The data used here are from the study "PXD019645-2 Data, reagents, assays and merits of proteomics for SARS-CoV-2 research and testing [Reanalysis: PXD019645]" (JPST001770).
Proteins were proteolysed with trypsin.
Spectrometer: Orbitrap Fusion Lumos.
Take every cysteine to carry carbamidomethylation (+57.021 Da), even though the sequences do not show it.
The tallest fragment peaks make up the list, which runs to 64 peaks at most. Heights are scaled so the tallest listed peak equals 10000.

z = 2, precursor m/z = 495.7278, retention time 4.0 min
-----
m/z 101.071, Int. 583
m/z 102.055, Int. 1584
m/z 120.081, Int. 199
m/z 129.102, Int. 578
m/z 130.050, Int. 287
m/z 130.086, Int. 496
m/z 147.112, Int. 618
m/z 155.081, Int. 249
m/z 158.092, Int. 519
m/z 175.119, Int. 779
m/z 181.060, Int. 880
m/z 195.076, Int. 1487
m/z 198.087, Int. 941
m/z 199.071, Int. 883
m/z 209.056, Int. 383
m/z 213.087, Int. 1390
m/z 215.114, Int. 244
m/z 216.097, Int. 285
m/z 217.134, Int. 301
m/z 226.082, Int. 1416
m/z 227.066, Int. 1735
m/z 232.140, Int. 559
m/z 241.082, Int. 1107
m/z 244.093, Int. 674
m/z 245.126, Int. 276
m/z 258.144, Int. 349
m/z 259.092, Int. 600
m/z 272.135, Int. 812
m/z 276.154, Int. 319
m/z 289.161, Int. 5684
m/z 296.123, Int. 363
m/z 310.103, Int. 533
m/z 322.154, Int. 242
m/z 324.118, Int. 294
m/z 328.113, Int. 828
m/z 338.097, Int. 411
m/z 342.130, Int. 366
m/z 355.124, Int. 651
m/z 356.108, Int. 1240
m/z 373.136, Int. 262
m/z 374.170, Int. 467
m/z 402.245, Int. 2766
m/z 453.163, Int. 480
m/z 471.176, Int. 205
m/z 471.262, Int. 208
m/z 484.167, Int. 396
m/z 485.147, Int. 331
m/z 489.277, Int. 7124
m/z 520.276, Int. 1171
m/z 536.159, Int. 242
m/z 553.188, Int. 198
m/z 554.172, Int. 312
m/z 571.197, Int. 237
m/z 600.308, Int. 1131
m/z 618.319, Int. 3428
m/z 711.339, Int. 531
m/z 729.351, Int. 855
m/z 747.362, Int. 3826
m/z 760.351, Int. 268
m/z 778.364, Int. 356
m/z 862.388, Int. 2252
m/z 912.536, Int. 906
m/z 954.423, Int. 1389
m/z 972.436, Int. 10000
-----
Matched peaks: {"175.119": "y1", "232.140": "y2", "289.161": "y3", "402.245": "y4", "489.277": "y5", "618.319": "y6", "747.362": "y7", "862.388": "y8", "244.093": "b2", "373.136": "b3", "158.092": "y1-NH3", "215.114": "y2-NH3", "272.135": "y3-NH3", "471.262": "y5-H2O", "600.308": "y6-H2O", "729.351": "y7-H2O", "226.082": "b2-H2O", "227.066": "b2-NH3", "355.124": "b3-H2O", "356.108": "b3-NH3", "484.167": "b4-H2O", "485.147": "b4-NH3", "571.197": "b5-H2O", "101.071": "a1", "216.097": "a2", "241.082": "internal EE-H2O", "258.144": "internal SLG", "259.092": "internal EE", "102.055": "imm. E"}
Top candidate: QDEESLGGR
Posterior probability: 0.99
Competing matches: none found
Molecular formula: C38H63N13O18
Monoisotopic mass: 989.4414 Da
Mass error: -0.4 ppm
Intensity explained: 59%
Observed mass: 989.441 Da
Residues whose order the peaks leave open: none